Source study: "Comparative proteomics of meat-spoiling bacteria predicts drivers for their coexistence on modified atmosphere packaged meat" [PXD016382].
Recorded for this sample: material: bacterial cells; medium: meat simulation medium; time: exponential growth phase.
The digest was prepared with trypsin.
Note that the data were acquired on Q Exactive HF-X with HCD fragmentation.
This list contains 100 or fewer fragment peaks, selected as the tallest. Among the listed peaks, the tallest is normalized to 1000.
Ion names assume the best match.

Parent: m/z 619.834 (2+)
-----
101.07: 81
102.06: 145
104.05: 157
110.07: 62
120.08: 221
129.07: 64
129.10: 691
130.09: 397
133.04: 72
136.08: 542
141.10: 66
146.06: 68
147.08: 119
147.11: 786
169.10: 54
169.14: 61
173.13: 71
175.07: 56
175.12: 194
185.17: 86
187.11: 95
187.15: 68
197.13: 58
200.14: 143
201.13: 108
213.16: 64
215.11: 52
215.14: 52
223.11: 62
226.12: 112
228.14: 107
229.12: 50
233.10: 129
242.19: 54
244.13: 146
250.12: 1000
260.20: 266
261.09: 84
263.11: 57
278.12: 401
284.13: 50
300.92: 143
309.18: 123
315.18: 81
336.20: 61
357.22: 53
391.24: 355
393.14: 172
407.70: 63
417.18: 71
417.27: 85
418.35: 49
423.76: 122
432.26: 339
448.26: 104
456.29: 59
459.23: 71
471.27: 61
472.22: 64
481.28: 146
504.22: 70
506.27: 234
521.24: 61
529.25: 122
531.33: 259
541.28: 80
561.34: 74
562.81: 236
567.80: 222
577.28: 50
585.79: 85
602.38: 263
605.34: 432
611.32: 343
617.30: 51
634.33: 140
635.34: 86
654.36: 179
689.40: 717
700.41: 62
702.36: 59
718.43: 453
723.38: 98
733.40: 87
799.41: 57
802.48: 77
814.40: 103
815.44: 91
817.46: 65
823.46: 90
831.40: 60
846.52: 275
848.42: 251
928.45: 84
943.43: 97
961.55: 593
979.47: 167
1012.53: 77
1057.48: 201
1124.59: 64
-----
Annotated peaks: y1 +K = 147.11, y2 +L = 260.20, y3 +M = 391.24, y4 +D = 506.27, y5 +V = 605.34, y6 +I = 718.43, y7 +K = 846.52, y7^2 = 423.76, y8 +D = 961.55, y8^2 = 481.28, y9^2 +Y = 562.81, b2 +NY = 278.12, b3 +D = 393.14, b4 +K = 521.24, b5 +I = 634.33, b6 +V = 733.40, b7 +D = 848.42, b8 +M = 979.47, y1-H2O = 129.10, y1-NH3 = 130.09, y2-H2O = 242.19, y6-H2O = 700.41, b2-NH3 = 261.09, b4-NH3 = 504.22, b5-NH3 = 617.30, b7-NH3 = 831.40, a2 = 250.12, precursor-NH3^2 = 611.32, internal IV-CO = 185.17, internal VD-CO = 187.11, internal IV = 213.16, internal VD = 215.11, internal DK = 244.13, internal DKI = 357.22, internal DKIV = 456.29, internal IVDM = 459.23, Imm-M = 104.05, Imm-Y = 136.08
Best hit: NYDKIVDMLK [99%]
Modifications: none
Monoisotopic mass: 1237.6377 Da
Matched intensity: 58%
Cleavages seen: 9 of 9
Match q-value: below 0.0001
Neutral mass: 1237.653 Da